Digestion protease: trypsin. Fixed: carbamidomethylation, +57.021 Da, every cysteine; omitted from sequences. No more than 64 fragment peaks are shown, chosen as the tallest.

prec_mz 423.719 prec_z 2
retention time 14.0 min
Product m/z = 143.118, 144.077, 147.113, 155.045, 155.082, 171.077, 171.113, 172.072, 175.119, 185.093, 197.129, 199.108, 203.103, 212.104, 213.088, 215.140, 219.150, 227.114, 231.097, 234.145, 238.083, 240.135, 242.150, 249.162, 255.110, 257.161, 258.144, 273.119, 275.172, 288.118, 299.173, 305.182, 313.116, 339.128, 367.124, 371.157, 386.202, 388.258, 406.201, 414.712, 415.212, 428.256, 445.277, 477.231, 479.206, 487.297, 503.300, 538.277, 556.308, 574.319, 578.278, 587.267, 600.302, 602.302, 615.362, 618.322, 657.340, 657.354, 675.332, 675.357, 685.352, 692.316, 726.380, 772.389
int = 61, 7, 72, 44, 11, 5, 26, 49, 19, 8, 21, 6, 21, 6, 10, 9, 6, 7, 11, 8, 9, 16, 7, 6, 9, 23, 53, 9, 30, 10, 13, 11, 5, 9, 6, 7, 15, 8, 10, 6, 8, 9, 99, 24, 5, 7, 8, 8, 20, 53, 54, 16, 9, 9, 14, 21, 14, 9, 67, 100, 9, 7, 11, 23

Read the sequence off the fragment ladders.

The precursor has m/z 423.719 and charge 2+, which gives a neutral mass of 845.423 Da.

y ladder, starting at 19.018 for water plus a proton, read from the C-terminus:
y1 147.113: +128.095 = K
y2 275.172: +128.059 = Q
y3 388.258: +113.086 = L/I
y4 445.277: +57.019 = G
y5 574.319: +129.042 = E
Gap from the last y ion to MH+: 272.11 = a gap, left open

Start at 1.007 (a proton) and follow the b series from the N-terminus:
b2 172.072: +171.065 = tentatively G + N, order unknown
b3 273.119: +101.047 = T

These singly charged ions give only part of the sequence: [gap 171.065]TEGLQK. Leu and Ile weigh the same, so both are written L.

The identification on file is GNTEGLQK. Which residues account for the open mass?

GN weighs 171.064, for the gap of 171.065.
Whole peptide: calculated 845.424 Da, measured 845.423.

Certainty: 0.99
Interpreted peaks:
  445.277 y4
  147.113 y1
  143.118 int GL-CO
  574.319 y5
  258.144 y2-NH3
  172.072 b2
  155.045 b2-NH3
  275.172 y2
  171.113 int GL
  257.161 y2-H2O
  772.389 y7-NH3
  203.103 int TE-CO
  556.308 y5-H2O
  386.202 y7-H2O 2+
  299.173 int GLQ
  231.097 int TE
  213.088 int TE-H2O
  288.118 int TEG
  657.354 y6-H2O
  255.110 b3-H2O
  273.119 b3
  428.256 y4-NH3
  388.258 y3
  242.150 int LQ
  144.077 a2
  414.712 p-H2O 2+